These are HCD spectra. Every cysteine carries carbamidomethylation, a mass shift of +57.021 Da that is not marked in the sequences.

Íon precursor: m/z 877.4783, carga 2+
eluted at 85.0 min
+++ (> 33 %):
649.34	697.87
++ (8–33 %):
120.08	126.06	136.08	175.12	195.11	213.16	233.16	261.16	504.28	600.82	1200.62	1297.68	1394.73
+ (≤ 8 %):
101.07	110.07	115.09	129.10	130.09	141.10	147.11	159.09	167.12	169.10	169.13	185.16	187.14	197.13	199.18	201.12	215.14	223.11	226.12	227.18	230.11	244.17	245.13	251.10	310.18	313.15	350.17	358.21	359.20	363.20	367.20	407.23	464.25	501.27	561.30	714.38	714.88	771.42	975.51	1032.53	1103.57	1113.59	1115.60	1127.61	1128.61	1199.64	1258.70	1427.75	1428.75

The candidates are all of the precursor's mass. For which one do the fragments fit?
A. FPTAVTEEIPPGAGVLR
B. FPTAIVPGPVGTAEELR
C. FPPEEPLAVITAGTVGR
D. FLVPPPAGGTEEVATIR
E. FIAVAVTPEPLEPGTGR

Option: D; peptide: FLVPPPAGGTEEVATIR. b and y ions matched in the spectrum: 2 for A, 2 for B, 2 for C, 11 for D and 2 for E.

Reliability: 99%
Peak identities: 120.08: F immonium; 141.10: int PA-CO; 167.12: int PP-CO; 169.10: int PA; 169.13: int VP-CO; 175.12: y_1; 185.16: int LV-CO; 187.14: int TI-CO; 195.11: int PP; 197.13: int VP; 213.16: int LV; 215.14: int TI; 226.12: int PAG; 233.16: a_2; 261.16: b_2; 363.20: int PPPA; 600.82: y_12++; 649.34: y_13++; 697.87: y_14++; 975.51: y_9; 1032.53: y_10; 1103.57: y_11; 1200.62: y_12; 1297.68: y_13; 1394.73: y_14